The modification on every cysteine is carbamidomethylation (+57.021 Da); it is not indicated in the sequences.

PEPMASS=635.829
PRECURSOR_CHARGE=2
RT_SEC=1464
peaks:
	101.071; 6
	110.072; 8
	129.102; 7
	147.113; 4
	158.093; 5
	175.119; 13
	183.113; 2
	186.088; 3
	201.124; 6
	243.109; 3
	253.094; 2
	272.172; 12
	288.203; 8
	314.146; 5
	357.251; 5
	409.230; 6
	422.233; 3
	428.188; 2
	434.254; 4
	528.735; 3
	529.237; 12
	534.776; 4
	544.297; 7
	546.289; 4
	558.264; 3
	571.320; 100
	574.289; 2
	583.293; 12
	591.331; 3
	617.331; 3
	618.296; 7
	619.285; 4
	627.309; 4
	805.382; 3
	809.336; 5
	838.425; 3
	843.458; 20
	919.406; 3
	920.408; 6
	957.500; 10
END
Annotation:
175.119  y1
272.172  y2
409.230  y3
546.289  y4
843.458  y7
422.233  y7^2
957.500  y8
186.088  b2
314.146  b3
428.188  b4
534.776  y9-NH3^2
158.093  a2
627.309  parent-NH3^2
101.071  Imm-Q
110.072  Imm-H
Best match: NAQNPSLHHPR (prob. 99%)
Chemical formula: C53H83N21O16; Bonds covered: 7 of 10; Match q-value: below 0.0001; From protein: E3 ubiquitin-protein ligase UBR5 (UBR5, O95071); Residues: 403-413; Protein's organism: Homo sapiens

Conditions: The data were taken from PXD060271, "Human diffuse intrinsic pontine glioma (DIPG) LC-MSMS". The sample derives from Homo sapiens. The sample: material: cells; extract: anti-Flag immunoprecipitation. Digestion protease: trypsin. Precursors were fragmented using HCD; instrument: Q Exactive HF.